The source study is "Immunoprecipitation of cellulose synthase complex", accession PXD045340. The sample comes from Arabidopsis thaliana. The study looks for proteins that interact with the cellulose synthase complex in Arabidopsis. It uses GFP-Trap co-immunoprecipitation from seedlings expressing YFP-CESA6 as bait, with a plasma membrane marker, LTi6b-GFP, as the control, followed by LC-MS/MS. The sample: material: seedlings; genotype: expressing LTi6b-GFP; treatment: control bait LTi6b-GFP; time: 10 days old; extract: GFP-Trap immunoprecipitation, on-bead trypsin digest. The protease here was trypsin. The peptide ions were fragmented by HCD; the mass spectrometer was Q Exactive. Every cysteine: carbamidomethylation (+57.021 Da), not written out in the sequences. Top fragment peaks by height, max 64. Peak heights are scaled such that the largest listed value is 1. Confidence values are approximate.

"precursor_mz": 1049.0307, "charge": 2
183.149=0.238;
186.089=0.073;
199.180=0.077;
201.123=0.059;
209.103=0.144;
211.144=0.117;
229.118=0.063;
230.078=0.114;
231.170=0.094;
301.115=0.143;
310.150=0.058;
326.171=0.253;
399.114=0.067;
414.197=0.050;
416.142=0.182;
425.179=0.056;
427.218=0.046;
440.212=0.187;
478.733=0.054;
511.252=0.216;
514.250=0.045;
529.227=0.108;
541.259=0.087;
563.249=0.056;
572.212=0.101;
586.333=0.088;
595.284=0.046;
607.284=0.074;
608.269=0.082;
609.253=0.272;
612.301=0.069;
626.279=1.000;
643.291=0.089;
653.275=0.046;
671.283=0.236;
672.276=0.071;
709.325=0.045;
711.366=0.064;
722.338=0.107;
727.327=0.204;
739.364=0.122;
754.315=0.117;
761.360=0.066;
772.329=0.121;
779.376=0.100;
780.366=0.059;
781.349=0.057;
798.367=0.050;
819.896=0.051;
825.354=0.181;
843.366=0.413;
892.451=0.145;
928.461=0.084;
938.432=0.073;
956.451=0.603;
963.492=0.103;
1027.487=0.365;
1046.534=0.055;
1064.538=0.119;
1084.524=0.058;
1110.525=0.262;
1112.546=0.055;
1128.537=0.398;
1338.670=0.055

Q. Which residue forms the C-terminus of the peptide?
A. Valine, written V.

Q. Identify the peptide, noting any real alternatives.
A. AHTDM(ox)VTAIATPIDNADIIV
Reliability: 99%
Lower-ranked matches: none in contention

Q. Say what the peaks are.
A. internal PIDNAD (626.279), b9 (956.451), b8 (843.366), b11 (1128.537), b10 (1027.487), b11-H2O (1110.525), internal PID (326.171), b6 (671.283), internal PIDNA (511.252), internal PIDN (440.212), internal DNAD (416.142), b8-H2O (825.354), b9-CH4SO (892.451), b2 (209.103), internal DNA (301.115), b7 (772.329), b11-CH4SO (1064.538), b7-H2O (754.315), b10-CH4SO (963.492), b5 (572.212), y2 (231.170), a6 (643.291), a9 (928.461), b6-CH4SO (607.284), b9-H2O (938.432), b3 (310.150), b4 (425.179), b13 (1338.670), b16^2 (819.896), internal IDNA (414.197), b6-H2O (653.275), internal TPID (427.218), b10^2 (514.250)

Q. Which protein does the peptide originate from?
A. Small ribosomal subunit protein RACK1z (RACK1A, O24456), residues 13 to 32.

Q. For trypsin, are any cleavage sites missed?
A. Zero.

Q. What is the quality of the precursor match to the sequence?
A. Theoretical m/z = 1049.0303, thus error = +0.4 ppm.

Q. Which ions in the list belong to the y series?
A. y2.